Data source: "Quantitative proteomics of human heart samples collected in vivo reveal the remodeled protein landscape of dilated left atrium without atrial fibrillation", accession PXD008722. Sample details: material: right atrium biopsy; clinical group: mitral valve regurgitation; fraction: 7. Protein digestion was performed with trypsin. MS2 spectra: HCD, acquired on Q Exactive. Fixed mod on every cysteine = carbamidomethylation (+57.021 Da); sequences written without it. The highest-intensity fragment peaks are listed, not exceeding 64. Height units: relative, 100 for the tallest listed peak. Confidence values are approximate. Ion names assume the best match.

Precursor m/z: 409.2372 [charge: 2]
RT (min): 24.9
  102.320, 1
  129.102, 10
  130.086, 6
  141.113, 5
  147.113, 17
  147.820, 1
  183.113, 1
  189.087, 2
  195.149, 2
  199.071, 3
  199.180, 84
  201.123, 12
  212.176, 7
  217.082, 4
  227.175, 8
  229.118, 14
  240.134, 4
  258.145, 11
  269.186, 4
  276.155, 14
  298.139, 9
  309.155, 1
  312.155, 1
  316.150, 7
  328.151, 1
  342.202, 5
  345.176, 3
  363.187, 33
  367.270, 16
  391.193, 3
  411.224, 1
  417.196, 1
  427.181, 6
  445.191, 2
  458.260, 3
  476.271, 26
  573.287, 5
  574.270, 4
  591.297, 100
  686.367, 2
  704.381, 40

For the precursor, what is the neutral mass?
816.460 Da, found by subtracting 1.00728 from the m/z and multiplying the difference by 2.

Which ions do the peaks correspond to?
| m/z | ion |
|---|---|
| 147.113 | y1 +K |
| 276.155 | y2 +E |
| 363.187 | y3 +S |
| 476.271 | y4 +L |
| 591.297 | y5 +D |
| 704.381 | y6 +I |
| 227.175 | b2 +LI |
| 342.202 | b3 +D |
| 129.102 | y1-H2O |
| 130.086 | y1-NH3 |
| 258.145 | y2-H2O |
| 345.176 | y3-H2O |
| 458.260 | y4-H2O |
| 573.287 | y5-H2O |
| 574.270 | y5-NH3 |
| 686.367 | y6-H2O |
| 199.180 | a2 |
| 183.113 | internal LS-H2O |
| 189.087 | internal SE-CO |
| 199.071 | internal SE-H2O |
| 201.123 | internal LS |
| 217.082 | internal SE |
| 229.118 | internal ID |
| 298.139 | internal DLS-H2O |
| 316.150 | internal DLS |
| 445.191 | internal DLSE |

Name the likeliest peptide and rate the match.
LIDLSEK - good, 85%; or LIDISEK - speculative, 10%